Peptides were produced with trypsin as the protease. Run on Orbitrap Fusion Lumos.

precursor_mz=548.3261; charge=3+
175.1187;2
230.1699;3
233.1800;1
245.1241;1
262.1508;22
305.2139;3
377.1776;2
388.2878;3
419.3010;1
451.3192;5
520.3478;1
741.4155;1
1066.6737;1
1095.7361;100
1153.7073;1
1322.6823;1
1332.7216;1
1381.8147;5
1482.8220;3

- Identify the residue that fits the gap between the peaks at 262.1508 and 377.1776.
  Peak-to-peak difference 115.0268; matches asparagine (N) with deamidation, residue mass 115.0269.

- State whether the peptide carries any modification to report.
  Yes. On the peptide: a TMTpro tag on the N-terminus, a TMTpro tag on K1 and deamidation on N7.

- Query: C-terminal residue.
  R, arginine.

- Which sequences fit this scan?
  [TMTpro]-K[TMTpro]SLESIN[Deamidated]SR (confidence 99%)

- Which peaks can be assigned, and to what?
  175.1187 = y1, 245.1241 = y2-NH3, 262.1508 = y2, 305.2139 = whole tag, 377.1776 = y3, 1066.6737 = b4, 1153.7073 = b5, 1381.8147 = b7

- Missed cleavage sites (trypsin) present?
  No cut occurred after K1, so the count is 1.